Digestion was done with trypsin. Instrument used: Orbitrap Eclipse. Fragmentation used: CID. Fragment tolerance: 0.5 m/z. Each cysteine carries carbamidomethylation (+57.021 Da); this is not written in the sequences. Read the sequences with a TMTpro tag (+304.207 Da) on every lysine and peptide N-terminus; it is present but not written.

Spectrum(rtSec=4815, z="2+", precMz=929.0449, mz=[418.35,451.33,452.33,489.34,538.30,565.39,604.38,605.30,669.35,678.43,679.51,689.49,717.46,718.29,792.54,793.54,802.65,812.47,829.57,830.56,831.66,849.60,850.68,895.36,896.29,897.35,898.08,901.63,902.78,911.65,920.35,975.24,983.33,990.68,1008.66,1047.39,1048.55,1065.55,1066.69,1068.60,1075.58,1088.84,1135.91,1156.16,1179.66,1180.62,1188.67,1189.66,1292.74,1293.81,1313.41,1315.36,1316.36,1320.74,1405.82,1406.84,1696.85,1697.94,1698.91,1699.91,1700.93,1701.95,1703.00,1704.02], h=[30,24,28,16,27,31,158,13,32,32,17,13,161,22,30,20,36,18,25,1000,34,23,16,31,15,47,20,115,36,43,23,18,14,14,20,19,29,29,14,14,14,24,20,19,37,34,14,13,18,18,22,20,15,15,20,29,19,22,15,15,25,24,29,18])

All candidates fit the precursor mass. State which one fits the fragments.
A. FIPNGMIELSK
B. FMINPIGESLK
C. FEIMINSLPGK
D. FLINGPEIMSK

D (FLINGPEIMSK).

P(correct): 0.99
Assigned peaks: y(1) (451.33); y(2) (538.30); y(3) (669.35); y(5) (911.65); y(6) (1008.66); y(7) (1065.55); y(8) (1179.66); b(1) (452.33); b(2) (565.39); b(3) (678.43); b(4) (792.54); b(5) (849.60); b(7) (1075.58); b(8) (1188.67); b(10) (1406.84); y(7)-NH3 (1048.55); b(3) iso1 (679.51); b(5) iso1 (850.68); y(7) iso1 (1066.69); y(8) iso1 (1180.62)